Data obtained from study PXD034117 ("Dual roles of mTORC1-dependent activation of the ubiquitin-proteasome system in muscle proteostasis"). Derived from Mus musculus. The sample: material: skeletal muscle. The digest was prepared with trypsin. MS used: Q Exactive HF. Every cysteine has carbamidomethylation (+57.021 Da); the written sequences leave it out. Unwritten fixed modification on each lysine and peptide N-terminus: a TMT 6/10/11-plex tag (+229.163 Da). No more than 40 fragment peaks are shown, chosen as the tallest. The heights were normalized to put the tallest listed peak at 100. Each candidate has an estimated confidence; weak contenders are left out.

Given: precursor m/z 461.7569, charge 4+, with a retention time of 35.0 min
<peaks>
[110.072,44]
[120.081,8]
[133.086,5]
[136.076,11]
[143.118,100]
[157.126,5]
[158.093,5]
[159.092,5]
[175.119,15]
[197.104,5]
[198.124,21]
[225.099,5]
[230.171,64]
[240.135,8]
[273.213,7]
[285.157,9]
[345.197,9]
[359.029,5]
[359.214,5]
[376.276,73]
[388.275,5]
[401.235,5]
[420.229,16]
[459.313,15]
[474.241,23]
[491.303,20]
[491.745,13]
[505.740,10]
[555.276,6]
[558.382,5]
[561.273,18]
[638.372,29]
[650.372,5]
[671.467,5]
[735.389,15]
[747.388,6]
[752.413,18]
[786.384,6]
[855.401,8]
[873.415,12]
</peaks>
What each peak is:
mz,ion
376.276,y1
359.214,b1
474.241,b2
561.273,b3
786.384,b5
873.415,b6
505.740,b7++
555.276,b8++
459.313,y2-CH4SO
558.382,y3-CH4SO
671.467,y4-CH4SO
855.401,b6-H2O
110.072,imm H
230.171,intact tag
Best match: EDSPQSHVLVM[+15.9949]K - 0.99
Elemental formula: C74[13C]8H136N18[15N]2O25S | Monoisotopic mass: 1842.9915 Da | Bond coverage: 8 of 11 | Protein match: Sodium/potassium-transporting ATPase subunit alpha-2 (Atp1a2, Q6PIE5)